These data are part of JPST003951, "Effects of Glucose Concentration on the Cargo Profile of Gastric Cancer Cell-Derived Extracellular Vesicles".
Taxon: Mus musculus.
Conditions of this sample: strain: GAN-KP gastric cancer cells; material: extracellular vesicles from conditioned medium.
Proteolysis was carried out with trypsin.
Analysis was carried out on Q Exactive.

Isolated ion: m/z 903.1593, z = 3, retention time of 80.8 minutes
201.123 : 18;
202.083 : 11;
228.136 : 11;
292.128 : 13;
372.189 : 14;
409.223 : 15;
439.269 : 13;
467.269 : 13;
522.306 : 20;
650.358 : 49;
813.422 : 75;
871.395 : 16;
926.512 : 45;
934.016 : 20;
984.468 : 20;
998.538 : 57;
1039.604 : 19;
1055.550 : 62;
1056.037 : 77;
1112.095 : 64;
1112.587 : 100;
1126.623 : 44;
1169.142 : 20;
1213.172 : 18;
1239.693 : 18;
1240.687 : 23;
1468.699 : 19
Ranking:
1. GLNSLLDENRIQDLSLLYQLFSR	near certain, 99%
Chemical formula: C120H195N33O38 | Theoretical neutral mass: 2706.4341 Da | Error: +8.1 ppm | Share of listed intensity explained: 70% | Bond coverage: 12 of 22 | Species: Mus musculus | Residues whose order the peaks leave open: G1-S4, D7-R10, I11-D13, F21-R23
Annotated peaks:
mz,ion
201.123,int. SL
202.083,int. NS
228.136,int. LN
292.128,int. YQ
372.189,b4
409.223,y3
467.269,b5-H2O
522.306,y4
650.358,y5
813.422,y6
926.512,y7
1039.604,y8
1055.550,y17 2+
1112.095,y18 2+
1112.587,b10
1126.623,y9
1239.693,y10
1240.687,y10 13C